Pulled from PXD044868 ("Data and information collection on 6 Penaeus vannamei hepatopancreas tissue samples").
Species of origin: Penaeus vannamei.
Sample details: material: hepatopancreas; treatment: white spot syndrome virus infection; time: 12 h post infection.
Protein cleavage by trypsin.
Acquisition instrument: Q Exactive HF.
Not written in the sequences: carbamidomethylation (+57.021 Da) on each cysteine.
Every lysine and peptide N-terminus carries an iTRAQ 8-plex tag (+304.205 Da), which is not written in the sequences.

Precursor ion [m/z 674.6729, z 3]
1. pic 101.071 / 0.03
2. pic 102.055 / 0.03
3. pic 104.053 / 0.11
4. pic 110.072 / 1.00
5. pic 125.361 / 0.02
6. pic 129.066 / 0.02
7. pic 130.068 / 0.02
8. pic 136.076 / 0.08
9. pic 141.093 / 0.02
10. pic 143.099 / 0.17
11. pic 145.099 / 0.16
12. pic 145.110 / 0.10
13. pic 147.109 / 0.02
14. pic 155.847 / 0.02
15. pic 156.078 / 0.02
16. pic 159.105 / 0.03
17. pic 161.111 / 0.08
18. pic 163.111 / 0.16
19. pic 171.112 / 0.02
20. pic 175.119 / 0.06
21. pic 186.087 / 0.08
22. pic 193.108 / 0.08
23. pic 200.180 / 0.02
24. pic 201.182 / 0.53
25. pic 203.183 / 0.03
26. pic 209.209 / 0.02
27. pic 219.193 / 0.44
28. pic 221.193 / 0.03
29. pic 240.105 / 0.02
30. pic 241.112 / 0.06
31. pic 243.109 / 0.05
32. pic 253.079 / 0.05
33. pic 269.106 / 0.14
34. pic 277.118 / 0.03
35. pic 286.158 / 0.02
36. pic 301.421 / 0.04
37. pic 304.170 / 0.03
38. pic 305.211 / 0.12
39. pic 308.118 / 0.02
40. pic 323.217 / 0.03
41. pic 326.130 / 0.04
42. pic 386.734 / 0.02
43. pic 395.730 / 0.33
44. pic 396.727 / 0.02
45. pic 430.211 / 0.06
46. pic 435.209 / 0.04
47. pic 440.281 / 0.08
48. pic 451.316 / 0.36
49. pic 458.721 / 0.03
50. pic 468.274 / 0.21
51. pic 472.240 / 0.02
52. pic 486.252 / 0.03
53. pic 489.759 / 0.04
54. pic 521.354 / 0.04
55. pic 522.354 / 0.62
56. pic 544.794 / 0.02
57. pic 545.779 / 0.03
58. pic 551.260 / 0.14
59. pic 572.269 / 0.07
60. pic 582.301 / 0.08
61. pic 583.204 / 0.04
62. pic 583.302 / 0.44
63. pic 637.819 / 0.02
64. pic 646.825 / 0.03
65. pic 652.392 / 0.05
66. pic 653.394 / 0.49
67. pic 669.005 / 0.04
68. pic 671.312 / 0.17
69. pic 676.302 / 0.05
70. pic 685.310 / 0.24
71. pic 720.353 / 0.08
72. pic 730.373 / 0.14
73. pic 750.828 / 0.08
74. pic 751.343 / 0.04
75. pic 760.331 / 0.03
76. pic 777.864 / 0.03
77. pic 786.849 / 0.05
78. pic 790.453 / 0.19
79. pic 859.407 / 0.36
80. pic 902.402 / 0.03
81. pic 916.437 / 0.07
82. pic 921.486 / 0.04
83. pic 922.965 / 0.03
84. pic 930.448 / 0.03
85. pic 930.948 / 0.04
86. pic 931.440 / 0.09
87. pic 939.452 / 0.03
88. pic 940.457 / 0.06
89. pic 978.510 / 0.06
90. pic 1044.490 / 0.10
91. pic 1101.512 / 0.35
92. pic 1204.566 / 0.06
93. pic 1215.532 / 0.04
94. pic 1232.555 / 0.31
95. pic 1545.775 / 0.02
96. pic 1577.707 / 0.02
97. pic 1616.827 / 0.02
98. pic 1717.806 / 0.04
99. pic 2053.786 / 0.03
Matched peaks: 101.071 (immonium Q), 102.055 (immonium E), 104.053 (immonium M), 110.072 (immonium H), 136.076 (immonium Y), 186.087 (internal GQ), 241.112 (internal MH-CO), 243.109 (internal GQG), 269.106 (internal MH), 277.118 (internal FE), 305.211 (tag ion), 326.130 (internal GMH), 395.730 (y4(2+)), 440.281 (a1), 451.316 (y1), 468.274 (b1), 489.759 (y6(2+)), 522.354 (y2), 582.301 (y8(2+)), 583.302 (b2), 637.819 (y9-H2O(2+)), 646.825 (y9(2+)), 653.394 (y3), 676.302 (b9-H2O(2+)), 685.310 (b9(2+)), 720.353 (y10(2+)), 730.373 (b3), 750.828 (b10(2+)), 777.864 (y11(2+)), 790.453 (y4), 859.407 (b4), 916.437 (b5), 921.486 (y5), 978.510 (y6), 1044.490 (b6), 1101.512 (b7), 1215.532 (b8-NH3), 1232.555 (b8)
ID: YDFEGQGMHMAK 99%
PTMs: only the fixed ones
Theoretical neutral mass: 2020.9960 Da
Precursor mass error: +0.4 ppm
Share of listed intensity explained: 64%
Bonds covered: 11 of 11
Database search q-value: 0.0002
Stretches of unproven order: none